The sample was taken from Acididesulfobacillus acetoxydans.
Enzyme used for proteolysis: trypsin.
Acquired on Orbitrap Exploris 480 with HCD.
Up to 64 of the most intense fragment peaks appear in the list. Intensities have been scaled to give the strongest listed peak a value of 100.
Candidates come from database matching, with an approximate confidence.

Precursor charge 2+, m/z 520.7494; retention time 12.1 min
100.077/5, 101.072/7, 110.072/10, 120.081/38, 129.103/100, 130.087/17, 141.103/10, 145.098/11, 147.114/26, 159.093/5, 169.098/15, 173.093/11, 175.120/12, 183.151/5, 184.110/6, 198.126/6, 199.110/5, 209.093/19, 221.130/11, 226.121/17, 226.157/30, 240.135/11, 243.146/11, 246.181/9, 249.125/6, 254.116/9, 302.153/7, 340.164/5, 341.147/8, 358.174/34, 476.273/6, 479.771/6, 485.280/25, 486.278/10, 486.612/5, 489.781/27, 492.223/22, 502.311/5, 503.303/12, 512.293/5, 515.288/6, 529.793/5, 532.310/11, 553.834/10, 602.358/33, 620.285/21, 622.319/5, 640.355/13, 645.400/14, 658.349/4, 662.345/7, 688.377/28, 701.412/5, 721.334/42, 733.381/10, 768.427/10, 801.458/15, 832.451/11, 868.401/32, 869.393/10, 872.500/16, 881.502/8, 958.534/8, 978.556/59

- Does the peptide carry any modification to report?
  No, none to report.

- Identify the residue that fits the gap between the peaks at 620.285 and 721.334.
  The gap is 101.049, which matches threonine (T), residue mass 101.048.

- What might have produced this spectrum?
  1) ATFTQGMER - 99%

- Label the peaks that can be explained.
  y1 = 175.120, y4 = 492.223, y5 = 620.285, y6 = 721.334, y7 = 868.401, b2 = 173.093, b3-H2O = 302.153, a2 = 145.098, imm Q = 101.072, imm F = 120.081
Likely interfering peptide: NKDPKPLQHWAVK, charge 3, m/z 520.96; its peaks: y1 = 147.114, b2 = 243.146, y2 = 246.181, b3 = 358.174, y4 = 503.303, y5 = 640.355, y7 = 881.502, y8 = 978.556